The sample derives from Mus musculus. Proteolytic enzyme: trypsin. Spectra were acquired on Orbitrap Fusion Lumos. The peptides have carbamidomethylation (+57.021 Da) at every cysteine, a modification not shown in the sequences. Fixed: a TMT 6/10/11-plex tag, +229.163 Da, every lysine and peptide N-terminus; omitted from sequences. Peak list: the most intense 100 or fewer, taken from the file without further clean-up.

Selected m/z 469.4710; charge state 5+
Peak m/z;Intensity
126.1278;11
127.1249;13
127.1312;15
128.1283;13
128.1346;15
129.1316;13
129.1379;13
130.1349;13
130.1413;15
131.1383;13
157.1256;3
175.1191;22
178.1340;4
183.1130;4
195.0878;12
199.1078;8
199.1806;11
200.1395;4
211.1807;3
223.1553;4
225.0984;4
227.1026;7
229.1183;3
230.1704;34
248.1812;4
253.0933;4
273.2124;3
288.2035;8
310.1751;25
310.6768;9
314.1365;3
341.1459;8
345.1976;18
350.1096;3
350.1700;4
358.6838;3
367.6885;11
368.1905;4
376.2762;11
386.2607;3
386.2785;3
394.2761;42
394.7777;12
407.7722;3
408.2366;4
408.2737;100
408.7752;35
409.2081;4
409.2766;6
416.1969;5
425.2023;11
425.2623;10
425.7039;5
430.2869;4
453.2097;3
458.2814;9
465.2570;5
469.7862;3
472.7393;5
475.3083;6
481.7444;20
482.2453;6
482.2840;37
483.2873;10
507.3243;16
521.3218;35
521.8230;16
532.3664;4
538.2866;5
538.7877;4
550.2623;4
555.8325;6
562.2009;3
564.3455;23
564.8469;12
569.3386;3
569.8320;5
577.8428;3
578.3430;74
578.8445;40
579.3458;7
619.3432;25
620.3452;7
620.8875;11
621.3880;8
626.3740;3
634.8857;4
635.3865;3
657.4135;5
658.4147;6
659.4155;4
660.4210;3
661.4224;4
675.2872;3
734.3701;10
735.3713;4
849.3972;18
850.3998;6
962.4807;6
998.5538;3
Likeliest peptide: DLKPENILLDDHGHIR
How sure: secure, 99%
Modifications: only the fixed ones
Calculated monoisotopic mass: 2342.3112 Da
Share of listed intensity explained: 77%
Precursor neutral mass: 2342.319 Da
Annotated peaks: 126.1278: tag reporter, 127.1249: tag reporter, 127.1312: tag reporter, 128.1283: tag reporter, 128.1346: tag reporter, 129.1316: tag reporter, 129.1379: tag reporter, 130.1349: tag reporter, 130.1413: tag reporter, 131.1383: tag reporter, 175.1191: y1, 195.0878: internal HG, 199.1078: internal PE-CO, 225.0984: internal DH-CO, 227.1026: internal PE, 229.1183: internal LD, 230.1704: cleaved tag, 253.0933: internal DH, 288.2035: y2, 310.1751: y5^2, 310.6768: y5^2 M+1, 341.1459: internal PEN, 345.1976: b1, 358.6838: y6-H2O^2, 367.6885: y6^2, 368.1905: y6^2 M+1, 408.2366: y3-NH3, 408.2737: b3^2, 408.7752: b3^2 M+1, 409.2766: b3^2 M+2, 416.1969: y7-H2O^2, 425.2023: y7^2, 425.2623: y3, 425.7039: y7^2 M+1, 430.2869: a2, 458.2814: b2, 465.2570: y4-NH3, 472.7393: y8-H2O^2, 481.7444: y8^2, 482.2453: y8^2 M+1, 482.2840: y4, 483.2873: y4 M+1, 521.3218: b5^2, 521.8230: b5^2 M+1, 538.2866: y9^2, 538.7877: y9^2 M+1, 569.3386: b6-H2O^2, 569.8320: b6-NH3^2, 578.3430: b6^2, 578.8445: b6^2 M+1, 579.3458: b6^2 M+2, 619.3432: y5, 620.3452: y5 M+1, 626.3740: b7-NH3^2, 634.8857: b7^2, 635.3865: b7^2 M+1, 734.3701: y6, 735.3713: y6 M+1, 849.3972: y7, 850.3998: y7 M+1, 962.4807: y8